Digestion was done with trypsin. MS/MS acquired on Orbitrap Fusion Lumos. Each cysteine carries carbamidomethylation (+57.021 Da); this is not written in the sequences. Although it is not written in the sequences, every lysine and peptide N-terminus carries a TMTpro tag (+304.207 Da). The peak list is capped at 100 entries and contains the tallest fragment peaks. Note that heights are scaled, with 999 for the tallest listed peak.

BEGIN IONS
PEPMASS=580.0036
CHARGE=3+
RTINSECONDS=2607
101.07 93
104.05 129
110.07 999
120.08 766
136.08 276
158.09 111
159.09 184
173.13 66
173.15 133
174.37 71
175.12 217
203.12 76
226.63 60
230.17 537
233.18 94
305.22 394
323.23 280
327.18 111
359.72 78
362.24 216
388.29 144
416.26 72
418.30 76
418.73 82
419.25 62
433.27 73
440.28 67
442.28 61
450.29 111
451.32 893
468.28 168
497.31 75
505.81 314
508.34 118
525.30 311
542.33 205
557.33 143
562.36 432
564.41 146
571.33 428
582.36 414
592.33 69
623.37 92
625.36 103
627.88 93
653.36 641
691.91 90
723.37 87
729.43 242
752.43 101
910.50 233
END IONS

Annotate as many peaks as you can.
451.32 is y1 | 582.36 is y2 | 729.43 is y3 | 362.24 is b1 | 525.30 is b2 | 653.36 is b3 | 752.43 is b4 | 910.50 is b6 | 497.31 is a2 | 625.36 is a3 | 101.07 is immonium Q | 104.05 is immonium M | 120.08 is immonium F | 136.08 is immonium Y | 305.22 is whole tag

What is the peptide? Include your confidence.
GYQVTGVFMK (0.99)

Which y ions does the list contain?
y1, y2 and y3.

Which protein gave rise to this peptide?
Mitochondrial tRNA-specific 2-thiouridylase 1 (Trmu, Q9DAT5), residues 28 to 37.

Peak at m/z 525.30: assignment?
mz=525.30; ion=b2; description=the first 2 residues (GY), charge 1+

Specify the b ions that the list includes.
b1, b2, b3, b4 and b6.